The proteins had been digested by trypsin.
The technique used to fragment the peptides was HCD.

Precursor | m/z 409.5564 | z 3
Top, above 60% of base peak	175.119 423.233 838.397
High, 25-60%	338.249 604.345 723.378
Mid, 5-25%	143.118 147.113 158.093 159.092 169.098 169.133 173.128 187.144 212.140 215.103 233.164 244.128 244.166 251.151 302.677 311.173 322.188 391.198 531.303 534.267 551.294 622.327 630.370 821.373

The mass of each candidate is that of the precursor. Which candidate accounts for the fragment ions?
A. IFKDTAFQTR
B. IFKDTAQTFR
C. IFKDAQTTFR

Candidate B, IFKDTAQTFR. Matches among the b and y ions: 5 for A, 7 for B and 5 for C.

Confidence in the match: 99%
Marked peaks: 175.119 is y1, 322.188 is y2, 423.233 is y3, 551.294 is y4, 622.327 is y5, 723.378 is y6, 838.397 is y7, 158.093 is y1-NH3, 534.267 is y4-NH3, 821.373 is y7-NH3, 244.128 is b4-NH3(2+), 233.164 is a2, 391.198 is int FKD